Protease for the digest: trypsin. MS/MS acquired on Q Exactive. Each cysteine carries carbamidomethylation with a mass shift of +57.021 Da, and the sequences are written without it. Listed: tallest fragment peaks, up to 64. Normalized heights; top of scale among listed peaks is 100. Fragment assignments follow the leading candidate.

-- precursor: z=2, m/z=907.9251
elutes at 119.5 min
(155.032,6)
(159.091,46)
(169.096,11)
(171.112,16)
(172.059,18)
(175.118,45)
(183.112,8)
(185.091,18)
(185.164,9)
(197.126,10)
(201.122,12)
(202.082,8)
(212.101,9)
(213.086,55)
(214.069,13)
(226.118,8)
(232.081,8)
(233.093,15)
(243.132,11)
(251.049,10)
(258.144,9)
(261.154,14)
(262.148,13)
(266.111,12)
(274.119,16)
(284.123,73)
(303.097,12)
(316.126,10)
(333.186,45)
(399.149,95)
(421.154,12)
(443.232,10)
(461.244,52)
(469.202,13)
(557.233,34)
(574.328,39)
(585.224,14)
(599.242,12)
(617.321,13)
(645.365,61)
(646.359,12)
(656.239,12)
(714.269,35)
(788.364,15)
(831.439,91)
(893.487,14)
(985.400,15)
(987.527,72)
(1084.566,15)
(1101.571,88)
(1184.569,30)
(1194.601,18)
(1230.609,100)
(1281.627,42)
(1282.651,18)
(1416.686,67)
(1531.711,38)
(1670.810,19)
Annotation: {"y1": 175.118, "y2": 262.148, "y3": 333.186, "y4": 461.244, "y5": 574.328, "y6": 645.365, "y7": 831.439, "y9": 987.527, "y10": 1101.571, "y11": 1230.609, "y12": 1416.686, "y13": 1531.711, "b2": 213.086, "b3": 284.123, "b4": 399.149, "b5": 585.224, "b6": 714.269, "y4-H2O": 443.232, "y10-NH3": 1084.566, "b3-H2O": 266.111, "a2": 185.091, "a5": 557.233, "int. PA": 169.096, "int. WE": 316.126, "int. PADWE": 599.242, "immonium W": 159.091}
Ranking: {"DPADWENGVWALQASR": "almost certain, 99%"}
Modified residues: none | Backbone bonds with an ion: 13 of 15 | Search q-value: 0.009 | Precursor neutral mass: 1813.836 Da